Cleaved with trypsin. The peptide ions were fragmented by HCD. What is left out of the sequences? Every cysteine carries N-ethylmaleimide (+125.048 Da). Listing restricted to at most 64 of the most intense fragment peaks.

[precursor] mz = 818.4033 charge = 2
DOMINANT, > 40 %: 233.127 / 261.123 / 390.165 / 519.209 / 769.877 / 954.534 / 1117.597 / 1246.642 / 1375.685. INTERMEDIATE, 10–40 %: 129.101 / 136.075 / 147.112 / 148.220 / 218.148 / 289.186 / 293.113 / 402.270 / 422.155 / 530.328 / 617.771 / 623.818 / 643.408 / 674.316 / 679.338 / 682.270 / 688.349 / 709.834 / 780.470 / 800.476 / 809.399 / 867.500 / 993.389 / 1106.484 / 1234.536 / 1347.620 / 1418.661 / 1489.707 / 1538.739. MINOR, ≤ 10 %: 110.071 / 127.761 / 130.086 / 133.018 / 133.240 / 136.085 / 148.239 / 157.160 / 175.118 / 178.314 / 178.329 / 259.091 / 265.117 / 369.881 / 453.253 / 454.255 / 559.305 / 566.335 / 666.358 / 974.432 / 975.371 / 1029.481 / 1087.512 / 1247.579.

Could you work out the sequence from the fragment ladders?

With a charge of 2+, the precursor at m/z 818.4033 amounts to 1634.792 Da as a neutral molecule.

y ladder as read from the C-terminus, with water plus a proton (19.018) as the base:
y1 147.112: +128.094 = K
y2 218.148: +71.036 = A
y3 289.186: +71.038 = A
y4 402.270: +113.084 = L/I
y5 530.328: +128.058 = Q
y6 643.408: +113.080 = L/I
y7 780.470: +137.062 = H
y8 867.500: +87.030 = S
y9 954.534: +87.034 = S
y10 1117.597: +163.063 = Y
y11 1246.642: +129.045 = E
y12 1375.685: +129.043 = E
y13 1538.739: +163.054 = Y
MH+ minus the last y ion: 97.06 = P

Here is the b series, read from the N-terminus and starting from a proton (1.007):
b2 261.123: +260.116 = a gap that fits L/I + M(+15.99), or P + Y (order open)
b3 390.165: +129.042 = E
b4 519.209: +129.044 = E
b5 682.270: +163.061 = Y
b? 993.389: +311.119 = a gap of unknown composition
b? 1106.484: +113.095 = L/I
b? 1234.536: +128.052 = Q
b? 1347.620: +113.084 = L/I
b? 1418.661: +71.041 = A
b? 1489.707: +71.046 = A
Gap between the last b ion and the whole peptide (MH+, less water): 128.08 = K

The assignment is PYEEYSSHLQLAAK, and calculation gives its mass as 1634.794 Da. Caveat: nothing in these steps tells L from I.

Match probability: 0.99
What each peak is: y1 at 147.112; y2 at 218.148; y3 at 289.186; y4 at 402.270; y5 at 530.328; y6 at 643.408; y7 at 780.470; y8 at 867.500; y9 at 954.534; y10 at 1117.597; y10++ at 559.305; y11 at 1246.642; y11++ at 623.818; y12 at 1375.685; y12++ at 688.349; y13 at 1538.739; y13++ at 769.877; b2 at 261.123; b3 at 390.165; b4 at 519.209; b5 at 682.270; b8 at 993.389; b9 at 1106.484; b10 at 1234.536; b10++ at 617.771; b11 at 1347.620; b11++ at 674.316; b12 at 1418.661; b12++ at 709.834; b13 at 1489.707; y1-H2O at 129.101; y1-NH3 at 130.086; y12-H2O++ at 679.338; b8-H2O at 975.371; a2 at 233.127; parent-H2O++ at 809.399; internal EE at 259.091; internal YE-CO at 265.117; internal YE at 293.113; internal YEE at 422.155; immonium H at 110.071; immonium Y at 136.075